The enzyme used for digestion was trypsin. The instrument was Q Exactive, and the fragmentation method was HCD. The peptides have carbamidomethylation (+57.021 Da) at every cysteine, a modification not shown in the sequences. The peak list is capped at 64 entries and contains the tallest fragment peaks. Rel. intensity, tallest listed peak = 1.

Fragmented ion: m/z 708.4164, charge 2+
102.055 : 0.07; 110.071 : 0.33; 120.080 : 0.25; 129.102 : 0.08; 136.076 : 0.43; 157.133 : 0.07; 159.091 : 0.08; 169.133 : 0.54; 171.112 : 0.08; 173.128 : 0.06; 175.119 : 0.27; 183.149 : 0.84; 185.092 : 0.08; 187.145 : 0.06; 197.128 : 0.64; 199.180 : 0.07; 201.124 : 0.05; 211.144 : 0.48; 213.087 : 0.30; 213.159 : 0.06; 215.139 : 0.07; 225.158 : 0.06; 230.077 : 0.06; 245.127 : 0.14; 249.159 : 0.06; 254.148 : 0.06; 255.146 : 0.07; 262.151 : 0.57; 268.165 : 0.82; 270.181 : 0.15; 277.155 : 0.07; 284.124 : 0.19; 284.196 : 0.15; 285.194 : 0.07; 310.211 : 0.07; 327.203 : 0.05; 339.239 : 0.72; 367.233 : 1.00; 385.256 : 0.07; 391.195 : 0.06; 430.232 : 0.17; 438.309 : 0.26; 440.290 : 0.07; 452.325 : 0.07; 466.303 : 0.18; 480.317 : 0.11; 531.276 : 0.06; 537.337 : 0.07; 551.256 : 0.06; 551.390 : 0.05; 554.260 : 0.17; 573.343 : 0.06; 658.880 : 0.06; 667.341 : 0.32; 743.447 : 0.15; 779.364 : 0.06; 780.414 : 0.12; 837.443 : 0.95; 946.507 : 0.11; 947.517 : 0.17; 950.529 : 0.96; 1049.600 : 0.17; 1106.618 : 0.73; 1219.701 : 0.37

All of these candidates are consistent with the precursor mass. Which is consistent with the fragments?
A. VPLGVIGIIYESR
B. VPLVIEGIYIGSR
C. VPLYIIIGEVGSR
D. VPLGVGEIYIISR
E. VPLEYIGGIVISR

Choice A (VPLGVIGIIYESR).

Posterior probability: 0.99
Interpreted peaks: {"175.12": "y1 +R", "262.15": "y2 +S", "391.20": "y3 +E", "554.26": "y4 +Y", "667.34": "y5 +I", "837.44": "y7 +GI", "950.53": "y8 +I", "1049.60": "y9 +V", "1106.62": "y10 +G", "1219.70": "y11 +L", "658.88": "y12^2 +P", "197.13": "b2 +VP", "310.21": "b3 +L", "367.23": "b4 +G", "466.30": "b5 +V", "245.13": "y2-17", "169.13": "a2", "339.24": "a4", "438.31": "a5", "171.11": "int. LG", "183.15": "int. PL-28", "211.14": "int. PL", "213.16": "int. VI", "249.16": "int. IY-28", "268.17": "int. PLG", "270.18": "int. LGV", "277.16": "int. IY", "284.20": "int. IGI", "327.20": "int. GVIG", "480.32": "int. PLGVI", "537.34": "int. PLGVIG", "102.06": "immonium E", "136.08": "immonium Y"}